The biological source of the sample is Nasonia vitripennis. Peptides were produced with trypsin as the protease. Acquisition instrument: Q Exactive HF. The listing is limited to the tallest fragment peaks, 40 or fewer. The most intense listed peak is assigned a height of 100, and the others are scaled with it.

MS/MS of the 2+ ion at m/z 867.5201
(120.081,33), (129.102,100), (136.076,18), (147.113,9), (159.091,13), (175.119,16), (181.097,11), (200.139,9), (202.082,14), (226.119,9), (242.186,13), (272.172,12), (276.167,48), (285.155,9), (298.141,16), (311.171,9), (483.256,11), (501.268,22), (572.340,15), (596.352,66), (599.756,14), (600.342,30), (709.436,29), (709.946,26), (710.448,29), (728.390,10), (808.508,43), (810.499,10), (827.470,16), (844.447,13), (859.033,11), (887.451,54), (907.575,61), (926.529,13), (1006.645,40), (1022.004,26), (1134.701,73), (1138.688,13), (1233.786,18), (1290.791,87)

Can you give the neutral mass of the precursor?
It is 1733.026 Da, since (m/z − 1.00728) × 2 gives that value.

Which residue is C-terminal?
R, arginine.

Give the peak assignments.
ion	m/z
y1	175.119
y2	272.172
y6	596.352
y7	709.436
y8	808.508
y9	907.575
y10	1006.645
y11	1134.701
y13	1290.791
y14++	709.946
b5	501.268
b6	600.342
b7	728.390
b8	827.470
b9	926.529
b11	1138.688
b3-H2O	298.141
b5-H2O	483.256
a6	572.340
int. PAG	226.119
int. LK	242.186
int. GVQ	285.155
y14++ M+1	710.448

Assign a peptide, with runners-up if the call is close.
- DSLKGVQVVVIPAGVPR	almost certain

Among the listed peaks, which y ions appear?
y1, y2, y6, y7, y8, y9, y10, y11, y13 and y14.